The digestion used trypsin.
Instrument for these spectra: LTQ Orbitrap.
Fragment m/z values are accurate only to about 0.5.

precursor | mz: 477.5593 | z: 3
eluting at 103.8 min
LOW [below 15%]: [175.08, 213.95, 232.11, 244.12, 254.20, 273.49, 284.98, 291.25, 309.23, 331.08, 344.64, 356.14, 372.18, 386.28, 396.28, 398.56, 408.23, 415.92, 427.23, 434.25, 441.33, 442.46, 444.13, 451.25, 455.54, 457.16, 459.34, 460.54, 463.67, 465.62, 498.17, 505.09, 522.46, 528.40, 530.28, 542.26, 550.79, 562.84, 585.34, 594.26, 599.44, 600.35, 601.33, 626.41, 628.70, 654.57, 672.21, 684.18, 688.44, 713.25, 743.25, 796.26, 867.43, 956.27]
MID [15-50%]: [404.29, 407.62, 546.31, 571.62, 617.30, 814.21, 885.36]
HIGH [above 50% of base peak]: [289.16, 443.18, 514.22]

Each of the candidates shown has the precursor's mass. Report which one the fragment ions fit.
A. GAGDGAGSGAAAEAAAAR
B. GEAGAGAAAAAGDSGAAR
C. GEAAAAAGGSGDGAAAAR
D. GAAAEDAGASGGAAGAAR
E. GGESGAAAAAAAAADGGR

Choice E (GGESGAAAAAAAAADGGR). Compare the matched b and y ions: 2 for A, 6 for B, 7 for C, 1 for D and 25 for E.

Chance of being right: 99%
Peak identities: 175.08 = y1, 232.11 = y2, 244.12 = b3, 289.16 = y3, 331.08 = b4, 404.29 = y4, 407.62 = b11++, 415.92 = y10++, 434.25 = b12-H2O++, 442.46 = y11-H2O++, 443.18 = b12++, 451.25 = y11++, 457.16 = y5-H2O, 459.34 = b6, 514.22 = b14++, 522.46 = y13++, 530.28 = b7, 546.31 = y6, 550.79 = y14++, 571.62 = b15++, 594.26 = y15++, 600.35 = b16++ or y7-NH3, 601.33 = b8, 617.30 = y7, 672.21 = b9, 688.44 = y8, 743.25 = b10, 814.21 = b11, 885.36 = b12, 956.27 = b13